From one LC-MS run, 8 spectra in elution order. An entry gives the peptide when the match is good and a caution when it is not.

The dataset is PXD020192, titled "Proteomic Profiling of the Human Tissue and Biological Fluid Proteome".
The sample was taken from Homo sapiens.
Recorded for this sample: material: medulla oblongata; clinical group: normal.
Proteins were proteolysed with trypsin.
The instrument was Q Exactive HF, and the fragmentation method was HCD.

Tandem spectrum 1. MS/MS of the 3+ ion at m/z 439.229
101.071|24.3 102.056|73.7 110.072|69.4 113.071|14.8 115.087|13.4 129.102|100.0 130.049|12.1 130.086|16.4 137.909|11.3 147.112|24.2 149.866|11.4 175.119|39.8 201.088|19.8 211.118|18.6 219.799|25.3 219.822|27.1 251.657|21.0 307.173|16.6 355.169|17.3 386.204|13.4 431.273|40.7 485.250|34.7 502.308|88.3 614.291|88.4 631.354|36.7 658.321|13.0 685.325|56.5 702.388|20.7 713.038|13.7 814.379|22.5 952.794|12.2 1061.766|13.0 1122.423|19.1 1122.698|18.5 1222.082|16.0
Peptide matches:
  [Carbamidomethyl]-ARAEEAEAQKR	45%
  ARAE[Carbamidomethyl]EAEAQKR	15%
  none of these	40%
Explained peaks under the best match: a1 101.071 | imm(E) 102.056 | y1 175.119 | internal AE 201.088 | y4 2+ 251.657 | y5-H2O 2+ 307.173 | y3 431.273 | b4 485.250 | y4 502.308 | b5 614.291 | y5 631.354 | b6 685.325 | y6 702.388 | b7 814.379

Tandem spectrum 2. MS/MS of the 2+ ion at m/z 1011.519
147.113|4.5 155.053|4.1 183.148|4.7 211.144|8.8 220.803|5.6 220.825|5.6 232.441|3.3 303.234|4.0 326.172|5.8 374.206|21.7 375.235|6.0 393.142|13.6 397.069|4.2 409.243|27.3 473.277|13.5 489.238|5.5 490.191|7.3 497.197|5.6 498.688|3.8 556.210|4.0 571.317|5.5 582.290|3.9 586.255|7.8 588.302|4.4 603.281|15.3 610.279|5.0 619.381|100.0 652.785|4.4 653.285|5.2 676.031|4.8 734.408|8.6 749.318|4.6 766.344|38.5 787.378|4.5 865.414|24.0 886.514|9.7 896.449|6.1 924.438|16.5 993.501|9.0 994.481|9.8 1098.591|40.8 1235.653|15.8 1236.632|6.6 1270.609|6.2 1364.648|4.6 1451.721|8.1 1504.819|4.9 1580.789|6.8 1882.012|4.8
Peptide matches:
  AEKLESEHPDQAQAILSR	90%
Theoretical neutral mass: 2021.0178 Da
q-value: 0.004
Protein match: Spectrin beta chain, non-erythrocytic 1 (SPTBN1, Q01082)
Protein's organism: Homo sapiens
Explained peaks: y3 375.235 | b5 571.317 | b7 787.378 | y8 886.514 | a8 896.449 | b8 924.438 | y10 1098.591 | y11 1235.653 | y13 1451.721 | y14 1580.789

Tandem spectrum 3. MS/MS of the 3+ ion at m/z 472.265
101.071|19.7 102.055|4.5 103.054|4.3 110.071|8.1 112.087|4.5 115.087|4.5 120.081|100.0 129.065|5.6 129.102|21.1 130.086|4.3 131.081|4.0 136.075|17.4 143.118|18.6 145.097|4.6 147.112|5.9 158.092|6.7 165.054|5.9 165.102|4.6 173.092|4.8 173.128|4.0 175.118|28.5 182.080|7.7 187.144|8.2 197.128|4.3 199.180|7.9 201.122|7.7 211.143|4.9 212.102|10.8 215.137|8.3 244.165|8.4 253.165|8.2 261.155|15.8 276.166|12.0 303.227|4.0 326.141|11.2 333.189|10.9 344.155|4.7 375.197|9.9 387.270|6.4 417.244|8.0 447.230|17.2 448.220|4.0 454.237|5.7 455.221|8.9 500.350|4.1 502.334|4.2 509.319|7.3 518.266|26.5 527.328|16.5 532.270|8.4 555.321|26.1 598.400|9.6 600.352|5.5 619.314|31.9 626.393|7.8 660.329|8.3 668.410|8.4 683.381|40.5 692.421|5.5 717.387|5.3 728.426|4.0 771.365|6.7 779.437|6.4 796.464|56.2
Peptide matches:
  [Carbamidomethyl]-LRLDQLTANSAR	35%
  LRLD[Carbamidomethyl]QLTANSAR	20%
  none of these	45%
Explained peaks under the best match: imm(Q) 101.071 | imm(R-NH3) 112.087 | a1 143.118 | y1-NH3 158.092 | y1 175.118 | y3 333.189 | internal ANSA 344.155 | y4 447.230 | y5 518.266 | a4 527.328 | b4 555.321 | y6 619.314 | b5 683.381 | b6-NH3 779.437 | b6 796.464

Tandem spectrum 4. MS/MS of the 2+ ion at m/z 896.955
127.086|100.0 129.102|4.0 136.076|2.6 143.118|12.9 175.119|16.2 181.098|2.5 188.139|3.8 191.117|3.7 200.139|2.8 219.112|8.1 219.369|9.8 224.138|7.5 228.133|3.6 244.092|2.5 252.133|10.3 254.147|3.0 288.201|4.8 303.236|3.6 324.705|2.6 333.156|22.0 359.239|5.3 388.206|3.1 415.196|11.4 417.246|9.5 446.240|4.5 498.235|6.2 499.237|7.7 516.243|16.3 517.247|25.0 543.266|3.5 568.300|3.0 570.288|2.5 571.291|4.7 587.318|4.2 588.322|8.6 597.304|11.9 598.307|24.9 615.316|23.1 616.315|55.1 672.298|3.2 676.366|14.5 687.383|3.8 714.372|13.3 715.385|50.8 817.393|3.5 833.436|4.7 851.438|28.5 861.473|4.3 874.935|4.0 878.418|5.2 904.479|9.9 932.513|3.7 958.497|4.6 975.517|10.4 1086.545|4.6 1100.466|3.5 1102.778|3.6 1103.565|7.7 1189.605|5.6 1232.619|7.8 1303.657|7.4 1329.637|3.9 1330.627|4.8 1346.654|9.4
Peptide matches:
  FANLNEQ[Deamidated]AARSTEAIR as its M+1 isotope	90%
Theoretical neutral mass: 1790.8911 Da
Protein match: Alpha-internexin (INA, Q16352)
Protein's organism: Homo sapiens
Explained peaks: y1 175.119 | a2 191.117 | b2 219.112 | y2 288.201 | b3 333.156 | y3 359.239 | b4 446.240 | b6-NH3 672.298 | y6 676.366 | y10-NH3 1086.545 | y10 1103.565 | y11 1232.619 | y12-NH3 1329.637 | y12 1346.654

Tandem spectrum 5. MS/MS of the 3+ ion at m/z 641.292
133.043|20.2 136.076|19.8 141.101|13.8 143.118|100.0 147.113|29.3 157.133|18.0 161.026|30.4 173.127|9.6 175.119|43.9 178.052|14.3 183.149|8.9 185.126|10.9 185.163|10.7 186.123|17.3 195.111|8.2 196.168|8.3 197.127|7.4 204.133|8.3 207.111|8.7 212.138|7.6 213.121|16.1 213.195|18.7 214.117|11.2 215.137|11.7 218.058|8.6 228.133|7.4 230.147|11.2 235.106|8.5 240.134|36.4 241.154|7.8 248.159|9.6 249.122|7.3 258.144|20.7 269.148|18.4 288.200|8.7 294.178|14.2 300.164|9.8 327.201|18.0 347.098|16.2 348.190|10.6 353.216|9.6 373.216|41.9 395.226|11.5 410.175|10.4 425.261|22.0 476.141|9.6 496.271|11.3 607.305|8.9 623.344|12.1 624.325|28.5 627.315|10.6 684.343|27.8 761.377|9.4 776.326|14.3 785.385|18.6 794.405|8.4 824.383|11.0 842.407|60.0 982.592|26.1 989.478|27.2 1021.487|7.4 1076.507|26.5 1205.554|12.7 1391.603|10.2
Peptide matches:
  [Carbamidomethyl]-LSLC[Carbamidomethyl]GEESFGTGSDHIR	70%
  none of these	30%
Explained peaks: imm(C(cam)) 133.043 | a1 143.118 | y1 175.119 | internal SF-CO 207.111 | internal C[Carbamidomethyl]G 218.058 | a2 230.147 | internal SF 235.106 | b2-H2O 240.134 | b2 258.144 | y2 288.200 | internal C[Carbamidomethyl]GE 347.098 | b3-H2O 353.216 | y3 425.261 | internal C[Carbamidomethyl]GEE 476.141 | y5 627.315 | y6 684.343 | y14 2+ 776.326 | y7 785.385 | y8 842.407 | y9 989.478 | y10 1076.507 | y11 1205.554 | y13 1391.603

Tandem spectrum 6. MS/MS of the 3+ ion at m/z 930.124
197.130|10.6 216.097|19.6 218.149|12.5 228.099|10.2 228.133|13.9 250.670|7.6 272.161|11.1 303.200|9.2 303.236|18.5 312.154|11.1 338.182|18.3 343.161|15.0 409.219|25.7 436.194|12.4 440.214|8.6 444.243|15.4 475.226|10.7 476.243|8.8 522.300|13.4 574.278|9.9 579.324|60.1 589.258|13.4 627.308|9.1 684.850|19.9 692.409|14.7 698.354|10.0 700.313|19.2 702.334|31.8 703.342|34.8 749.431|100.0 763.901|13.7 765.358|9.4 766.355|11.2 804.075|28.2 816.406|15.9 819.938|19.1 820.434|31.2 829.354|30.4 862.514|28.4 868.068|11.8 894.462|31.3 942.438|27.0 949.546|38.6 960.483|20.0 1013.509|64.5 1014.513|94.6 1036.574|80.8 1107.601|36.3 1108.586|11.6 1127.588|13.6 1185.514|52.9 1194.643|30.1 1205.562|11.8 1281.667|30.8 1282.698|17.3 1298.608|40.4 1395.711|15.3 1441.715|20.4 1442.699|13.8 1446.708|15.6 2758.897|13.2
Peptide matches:
  SQSLSRSN[Deamidated]VASSAAC[Carbamidomethyl]SSASSLGLGLAYR	90%
Theoretical neutral mass: 2787.3457 Da
Protein match: Alpha-internexin (INA, Q16352)
Protein's organism: Homo sapiens
Explained peaks: b2 216.097 | internal GLG 228.133 | y2 338.182 | y3 409.219 | y4 522.300 | y5 579.324 | y6 692.409 | y7 749.431 | y8 862.514 | y9 949.546 | b9 960.483 | b10-H2O 1013.509 | y10 1036.574 | y11 1107.601 | y12 1194.643 | b12 1205.562 | y13 1281.667 | b27-H2O 2+ 1298.608 | y14 1441.715

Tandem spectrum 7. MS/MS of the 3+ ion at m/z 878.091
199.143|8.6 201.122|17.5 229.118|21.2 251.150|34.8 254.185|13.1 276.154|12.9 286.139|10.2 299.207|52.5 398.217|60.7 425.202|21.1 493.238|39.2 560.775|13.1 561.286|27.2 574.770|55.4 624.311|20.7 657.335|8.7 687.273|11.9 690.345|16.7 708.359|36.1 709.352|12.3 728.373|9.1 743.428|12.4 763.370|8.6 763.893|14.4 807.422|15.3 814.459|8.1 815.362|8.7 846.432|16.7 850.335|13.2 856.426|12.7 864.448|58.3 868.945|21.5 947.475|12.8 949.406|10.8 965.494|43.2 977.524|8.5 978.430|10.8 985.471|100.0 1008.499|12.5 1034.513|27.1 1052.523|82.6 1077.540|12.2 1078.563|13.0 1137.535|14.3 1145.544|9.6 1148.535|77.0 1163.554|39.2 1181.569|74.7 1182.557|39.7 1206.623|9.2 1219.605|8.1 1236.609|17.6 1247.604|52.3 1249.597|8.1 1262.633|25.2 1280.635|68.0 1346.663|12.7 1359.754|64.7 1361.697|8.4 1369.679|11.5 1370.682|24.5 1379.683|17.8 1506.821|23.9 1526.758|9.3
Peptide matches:
  WRGKVSYQDYEIEISDASEVEK as its M+1 isotope	50%
  none of these	50%
Explained peaks: y2 276.154 | b9 2+ 560.775 | b12 2+ 763.370 | b16 2+ 985.471 | y11 1219.605

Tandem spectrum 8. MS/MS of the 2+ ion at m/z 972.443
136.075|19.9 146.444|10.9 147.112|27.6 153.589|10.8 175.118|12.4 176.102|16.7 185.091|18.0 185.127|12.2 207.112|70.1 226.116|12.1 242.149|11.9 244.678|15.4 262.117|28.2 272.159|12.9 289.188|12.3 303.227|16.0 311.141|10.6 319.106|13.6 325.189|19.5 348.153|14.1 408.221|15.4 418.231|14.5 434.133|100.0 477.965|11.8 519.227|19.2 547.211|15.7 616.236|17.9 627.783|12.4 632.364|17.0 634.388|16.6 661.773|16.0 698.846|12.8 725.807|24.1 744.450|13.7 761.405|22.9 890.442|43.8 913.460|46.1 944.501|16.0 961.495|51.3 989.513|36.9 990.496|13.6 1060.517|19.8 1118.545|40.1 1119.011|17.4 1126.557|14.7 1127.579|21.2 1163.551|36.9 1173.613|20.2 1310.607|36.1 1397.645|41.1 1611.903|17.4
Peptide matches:
  [Carbamidomethyl]-TC[Carbamidomethyl]DISFSDPDDLLNFK	85%
  none of these	15%
Theoretical neutral mass: 1942.8619 Da
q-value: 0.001
Protein match: NEDD8-conjugating enzyme Ubc12 (UBE2M, P61081)
Protein's organism: Homo sapiens
Explained peaks: y1 147.112 | b2 319.106 | y3 408.221 | b3 434.133 | b4 547.211 | b5-H2O 616.236 | y5 634.388 | y8 961.495 | y10 1163.551 | y11 1310.607 | y12 1397.645